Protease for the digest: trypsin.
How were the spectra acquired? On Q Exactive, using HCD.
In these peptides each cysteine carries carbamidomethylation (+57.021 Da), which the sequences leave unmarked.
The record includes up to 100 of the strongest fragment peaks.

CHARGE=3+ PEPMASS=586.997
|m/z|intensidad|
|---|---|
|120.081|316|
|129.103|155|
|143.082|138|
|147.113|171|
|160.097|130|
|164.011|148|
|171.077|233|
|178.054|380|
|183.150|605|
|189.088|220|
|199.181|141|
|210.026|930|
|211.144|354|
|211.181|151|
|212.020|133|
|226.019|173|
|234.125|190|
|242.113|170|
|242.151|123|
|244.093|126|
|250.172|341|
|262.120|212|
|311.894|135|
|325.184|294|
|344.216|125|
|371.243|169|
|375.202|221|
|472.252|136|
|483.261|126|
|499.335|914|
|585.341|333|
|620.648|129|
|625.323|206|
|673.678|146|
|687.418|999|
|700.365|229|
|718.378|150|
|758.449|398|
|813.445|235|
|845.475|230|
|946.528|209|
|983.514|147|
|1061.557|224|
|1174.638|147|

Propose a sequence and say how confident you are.
LPINFLDTSATSPVRK
Posterior probability: 0.99

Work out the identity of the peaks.
120.08,imm. F
129.10,y1-H2O
147.11,y1
171.08,internal TS-H2O
183.15,a2
189.09,internal TS
211.14,b2
234.13,internal NF-CO
250.17,y4++
262.12,internal NF
325.18,internal PIN
344.22,y6++
375.20,internal INF
472.25,internal PINF
499.34,y4
585.34,b5
687.42,y6
700.37,internal PINFLD
718.38,y13++
758.45,y7
813.45,b7
845.48,y8
946.53,y9
983.51,b9-H2O
1061.56,y10
1174.64,y11

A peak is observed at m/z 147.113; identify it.
mz=147.113; ion=y1; description=the last residue (K), charge 1+